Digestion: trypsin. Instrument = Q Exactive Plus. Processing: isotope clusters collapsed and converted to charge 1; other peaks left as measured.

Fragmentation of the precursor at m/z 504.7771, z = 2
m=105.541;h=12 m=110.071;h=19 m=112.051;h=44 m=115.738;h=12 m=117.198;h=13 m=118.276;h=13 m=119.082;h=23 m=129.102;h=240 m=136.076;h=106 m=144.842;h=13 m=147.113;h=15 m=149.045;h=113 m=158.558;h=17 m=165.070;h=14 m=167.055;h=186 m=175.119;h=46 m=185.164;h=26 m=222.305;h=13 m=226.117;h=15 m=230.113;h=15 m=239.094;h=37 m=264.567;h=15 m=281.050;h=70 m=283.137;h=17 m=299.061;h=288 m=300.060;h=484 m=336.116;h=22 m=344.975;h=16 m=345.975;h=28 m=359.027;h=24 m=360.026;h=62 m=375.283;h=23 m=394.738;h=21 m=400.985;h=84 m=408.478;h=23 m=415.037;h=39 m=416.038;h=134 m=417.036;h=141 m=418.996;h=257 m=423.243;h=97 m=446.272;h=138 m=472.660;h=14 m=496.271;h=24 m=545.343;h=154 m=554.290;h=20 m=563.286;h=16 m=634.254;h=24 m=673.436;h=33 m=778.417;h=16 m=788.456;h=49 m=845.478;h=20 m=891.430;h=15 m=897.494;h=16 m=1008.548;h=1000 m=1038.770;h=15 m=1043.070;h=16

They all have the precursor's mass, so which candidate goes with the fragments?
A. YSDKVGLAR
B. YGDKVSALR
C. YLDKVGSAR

Answer: B
The number of matched b and y ions is 3 for A, 10 for B and 3 for C.

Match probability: 99%
Labelled peaks:
136.076 → Y immonium
175.119 → y1
336.116 → b3
394.738 → y7++
423.243 → y8++
446.272 → y4
496.271 → precursor-NH3++
545.343 → y5
563.286 → b5
673.436 → y6
788.456 → y7
845.478 → y8
1008.548 → precursor